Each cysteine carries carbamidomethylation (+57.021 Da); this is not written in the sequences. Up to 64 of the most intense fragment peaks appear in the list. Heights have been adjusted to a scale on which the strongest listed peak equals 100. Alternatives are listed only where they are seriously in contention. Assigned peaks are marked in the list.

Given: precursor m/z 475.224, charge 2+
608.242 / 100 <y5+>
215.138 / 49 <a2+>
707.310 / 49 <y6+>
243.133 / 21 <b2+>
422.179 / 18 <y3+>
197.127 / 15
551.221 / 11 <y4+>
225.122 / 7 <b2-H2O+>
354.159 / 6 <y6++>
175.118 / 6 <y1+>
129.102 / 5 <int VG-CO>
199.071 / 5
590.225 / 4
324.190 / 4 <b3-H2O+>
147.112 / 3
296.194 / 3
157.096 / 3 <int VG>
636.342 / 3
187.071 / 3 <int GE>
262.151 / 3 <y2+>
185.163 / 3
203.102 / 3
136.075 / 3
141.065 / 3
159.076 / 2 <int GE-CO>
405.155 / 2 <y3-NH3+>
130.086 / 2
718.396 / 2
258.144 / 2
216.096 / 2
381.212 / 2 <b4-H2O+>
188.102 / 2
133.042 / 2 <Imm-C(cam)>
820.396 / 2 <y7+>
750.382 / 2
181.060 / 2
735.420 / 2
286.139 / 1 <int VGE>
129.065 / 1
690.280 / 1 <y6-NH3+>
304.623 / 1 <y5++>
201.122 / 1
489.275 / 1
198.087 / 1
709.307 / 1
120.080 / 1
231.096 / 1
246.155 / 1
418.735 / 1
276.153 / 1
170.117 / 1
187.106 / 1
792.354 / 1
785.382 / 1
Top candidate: ELVGECSR (99%)
Molecular formula: C37H64N12O15S | Calculated mass: 948.4335 Da | Intensity explained: 80% | Cleavages seen: 7 of 7 | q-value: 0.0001 | Taxon: Caenorhabditis elegans | Observed mass: 948.433 Da | Residues whose order the peaks leave open: none

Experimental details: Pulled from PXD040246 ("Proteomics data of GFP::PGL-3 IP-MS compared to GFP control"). Organism: Caenorhabditis elegans. The sample: material: embryos; treatment: heat stress (26 °C); extract: GFP-Trap immunoprecipitation. The sample was digested using trypsin. Instrument and fragmentation method: Orbitrap Exploris 480, HCD.